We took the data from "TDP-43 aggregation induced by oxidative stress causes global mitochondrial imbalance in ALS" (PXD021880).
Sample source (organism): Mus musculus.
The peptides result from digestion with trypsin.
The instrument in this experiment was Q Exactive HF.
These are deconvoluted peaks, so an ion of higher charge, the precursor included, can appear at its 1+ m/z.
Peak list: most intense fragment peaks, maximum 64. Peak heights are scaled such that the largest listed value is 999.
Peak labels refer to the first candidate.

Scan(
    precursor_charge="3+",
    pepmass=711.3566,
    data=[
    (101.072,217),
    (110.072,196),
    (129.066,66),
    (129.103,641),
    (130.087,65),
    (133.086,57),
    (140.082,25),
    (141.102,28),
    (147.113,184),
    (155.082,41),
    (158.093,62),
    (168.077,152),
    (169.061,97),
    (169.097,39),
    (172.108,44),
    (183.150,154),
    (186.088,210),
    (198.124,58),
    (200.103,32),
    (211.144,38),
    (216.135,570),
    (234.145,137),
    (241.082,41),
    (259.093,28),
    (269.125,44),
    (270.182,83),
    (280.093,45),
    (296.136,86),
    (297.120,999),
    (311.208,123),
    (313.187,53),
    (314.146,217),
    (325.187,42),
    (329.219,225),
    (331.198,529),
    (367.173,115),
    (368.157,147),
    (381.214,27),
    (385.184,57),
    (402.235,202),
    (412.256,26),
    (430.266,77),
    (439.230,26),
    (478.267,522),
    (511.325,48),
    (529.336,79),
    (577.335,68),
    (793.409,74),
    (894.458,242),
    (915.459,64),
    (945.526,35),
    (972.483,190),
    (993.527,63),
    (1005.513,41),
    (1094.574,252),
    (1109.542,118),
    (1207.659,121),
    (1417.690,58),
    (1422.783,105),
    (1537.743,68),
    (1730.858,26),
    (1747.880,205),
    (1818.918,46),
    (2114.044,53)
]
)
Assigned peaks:
| m/z | ion |
|---|---|
| 147.113 | y1 |
| 234.145 | y2 |
| 331.198 | y3 |
| 402.235 | y4 |
| 915.459 | y8 |
| 972.483 | y9 |
| 1109.542 | y10 |
| 1537.743 | y14 |
| 1747.880 | y16 |
| 1818.918 | y17 |
| 186.088 | b2 |
| 314.146 | b3 |
| 385.184 | b4 |
| 129.103 | y1-H2O |
| 130.087 | y1-NH3 |
| 216.135 | y2-H2O |
| 313.187 | y3-H2O |
| 168.077 | b2-H2O |
| 169.061 | b2-NH3 |
| 296.136 | b3-H2O |
| 297.120 | b3-NH3 |
| 367.173 | b4-H2O |
| 368.157 | b4-NH3 |
| 1005.513 | b10-H2O |
| 101.072 | a1 |
| 158.093 | a2 |
| 141.102 | int. AP-CO |
| 155.082 | int. GP |
| 169.097 | int. AP |
| 172.108 | int. QA-CO |
| 183.150 | int. PL-CO |
| 200.103 | int. QA |
| 211.144 | int. PL |
| 325.187 | int. PLN |
| 439.230 | int. PLNN |
| 110.072 | Imm-H |
Possible sequences:
- QGQAPLNNSLHGPC[Propionamide]LEAPSK [0.70]